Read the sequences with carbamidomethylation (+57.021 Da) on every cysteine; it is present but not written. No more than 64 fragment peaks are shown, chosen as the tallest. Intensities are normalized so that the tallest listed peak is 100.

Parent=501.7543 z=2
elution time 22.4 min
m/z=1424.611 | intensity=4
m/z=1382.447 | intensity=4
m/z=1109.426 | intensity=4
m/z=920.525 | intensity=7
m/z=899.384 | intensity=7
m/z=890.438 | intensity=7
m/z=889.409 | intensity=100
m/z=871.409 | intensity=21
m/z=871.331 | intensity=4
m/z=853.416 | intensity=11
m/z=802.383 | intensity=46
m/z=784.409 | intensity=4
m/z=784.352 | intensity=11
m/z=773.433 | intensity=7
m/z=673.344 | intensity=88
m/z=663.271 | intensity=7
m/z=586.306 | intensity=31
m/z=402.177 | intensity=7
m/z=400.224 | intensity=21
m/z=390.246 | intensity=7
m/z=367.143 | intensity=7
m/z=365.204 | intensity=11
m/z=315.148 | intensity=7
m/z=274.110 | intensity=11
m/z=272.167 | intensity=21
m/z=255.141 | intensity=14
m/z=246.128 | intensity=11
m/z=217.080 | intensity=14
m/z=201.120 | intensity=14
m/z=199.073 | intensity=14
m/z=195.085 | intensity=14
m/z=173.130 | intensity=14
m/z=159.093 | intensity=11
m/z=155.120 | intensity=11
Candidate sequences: {"LSESWQPR": "high, 99%"}
PTMs: none | Chemical formula: C44H67N13O14 | Mass error: +1.0 ppm | Matched intensity: 73% | Cleavages seen: 6 of 7 | Protein match: CD109 antigen (CD109, G1SR15) | Species: Oryctolagus cuniculus | Order taken from the database: P7-R8
Explained peaks:
immonium W: 159.09
a2: 173.13
b2: 201.12
internal-SE: 217.08
y2-NH3: 255.14
y2: 272.17
y3: 400.22
internal-SWQ: 402.18
y4: 586.31
y5: 673.34
y6-H2O: 784.35
y6: 802.38
y7-H2O: 871.41
y7: 889.41

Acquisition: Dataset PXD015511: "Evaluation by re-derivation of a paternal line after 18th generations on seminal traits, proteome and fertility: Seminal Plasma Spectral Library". In terms of species, the sample is from Oryctolagus cuniculus. The sample: strain: paternal line R; material: seminal plasma; extract: 1D SDS-PAGE gel slices, in-gel trypsin digest. Digestion protease: trypsin. Instrument used: TripleTOF 5600.